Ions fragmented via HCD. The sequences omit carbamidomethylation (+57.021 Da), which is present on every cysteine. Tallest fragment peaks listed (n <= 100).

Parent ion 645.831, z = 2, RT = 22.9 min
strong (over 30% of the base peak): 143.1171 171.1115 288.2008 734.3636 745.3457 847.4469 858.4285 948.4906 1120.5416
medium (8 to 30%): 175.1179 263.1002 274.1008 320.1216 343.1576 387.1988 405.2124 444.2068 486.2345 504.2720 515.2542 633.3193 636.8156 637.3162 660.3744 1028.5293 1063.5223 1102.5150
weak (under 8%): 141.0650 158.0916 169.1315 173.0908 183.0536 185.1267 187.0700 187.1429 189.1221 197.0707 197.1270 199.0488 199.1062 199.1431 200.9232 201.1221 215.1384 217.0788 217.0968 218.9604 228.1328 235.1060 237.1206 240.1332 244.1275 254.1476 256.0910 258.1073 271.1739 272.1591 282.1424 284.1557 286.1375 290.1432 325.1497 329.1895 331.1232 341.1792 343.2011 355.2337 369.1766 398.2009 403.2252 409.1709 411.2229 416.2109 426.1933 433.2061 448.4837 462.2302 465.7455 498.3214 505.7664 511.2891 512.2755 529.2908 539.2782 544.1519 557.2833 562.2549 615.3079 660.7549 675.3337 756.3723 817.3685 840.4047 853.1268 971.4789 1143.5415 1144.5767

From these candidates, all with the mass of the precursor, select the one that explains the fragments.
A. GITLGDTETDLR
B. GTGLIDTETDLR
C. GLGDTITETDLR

The peptide is GLGDTITETDLR (C).

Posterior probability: 0.99
Matched peaks: y1 at 175.1179, y2 at 288.2008, y3 at 403.2252, y4 at 504.2720, y5 at 633.3193, y6 at 734.3636, y7 at 847.4469, y8 at 948.4906, y9 at 1063.5223, y10 at 1120.5416, b2 at 171.1115, b3 at 228.1328, b4 at 343.1576, b5 at 444.2068, b6 at 557.2833, y1-NH3 at 158.0916, y2-NH3 at 271.1739, y5-H2O at 615.3079, y8-H2O²⁺ at 465.7455, b4-H2O at 325.1497, b5-H2O at 426.1933, b6-H2O at 539.2782, a2 at 143.1171, a5 at 416.2109, a6 at 529.2908, precursor-H2O²⁺ at 636.8156, precursor-NH3²⁺ at 637.3162, internal TI-CO at 187.1429, internal TI-H2O at 197.1270, internal TI at 215.1384, internal DT at 217.0788, internal GDT-H2O at 256.0910, internal GDT at 274.1008, internal LGD at 286.1375